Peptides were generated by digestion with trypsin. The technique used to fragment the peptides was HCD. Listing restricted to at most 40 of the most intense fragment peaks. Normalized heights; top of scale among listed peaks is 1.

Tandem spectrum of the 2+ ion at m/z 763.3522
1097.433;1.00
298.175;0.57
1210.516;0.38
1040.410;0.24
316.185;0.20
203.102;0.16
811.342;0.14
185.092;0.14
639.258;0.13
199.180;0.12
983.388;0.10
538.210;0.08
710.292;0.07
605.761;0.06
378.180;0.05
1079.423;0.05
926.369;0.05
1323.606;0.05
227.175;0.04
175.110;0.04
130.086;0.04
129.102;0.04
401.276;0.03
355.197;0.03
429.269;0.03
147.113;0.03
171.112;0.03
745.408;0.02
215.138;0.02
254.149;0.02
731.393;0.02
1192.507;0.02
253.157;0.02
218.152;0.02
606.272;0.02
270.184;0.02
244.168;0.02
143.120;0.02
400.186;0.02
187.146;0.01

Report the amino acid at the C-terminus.
Lysine [K].

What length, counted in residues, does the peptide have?
Length: 15 residues.

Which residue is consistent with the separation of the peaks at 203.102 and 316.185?
Subtraction gives 113.083, which matches the residue mass of leucine or isoleucine (L/I) (113.084).

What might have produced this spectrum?
TTIIGGGDTATC[+57.0215]C[+57.0215]AK
How sure: secure

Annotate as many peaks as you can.
129.102 = y1-18, 130.086 = y1-17, 147.113 = y1, 171.112 = int IG, 175.110 = a2, 185.092 = b2-18, 199.180 = int II-28, 203.102 = b2, 215.138 = int TI, 218.152 = y2, 227.175 = int II, 298.175 = b3-18, 316.185 = b3, 378.180 = y3, 401.276 = a4, 429.269 = b4, 538.210 = y4, 605.761 = y12(2+), 639.258 = y5, 710.292 = y6, 811.342 = y7, 926.369 = y8, 983.388 = y9, 1040.410 = y10, 1079.423 = y11-18, 1097.433 = y11, 1192.507 = y12-18, 1210.516 = y12, 1323.606 = y13

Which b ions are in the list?
b2, b3 and b4.

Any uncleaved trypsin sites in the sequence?
No, none.

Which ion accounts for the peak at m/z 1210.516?
The peak at m/z 1210.516 comes from y12, that is, the last 12 residues (IGGGDTATCCAK), charge 1+.

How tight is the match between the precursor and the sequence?
The deviation from the calculated m/z of 763.3529 is -0.9 ppm.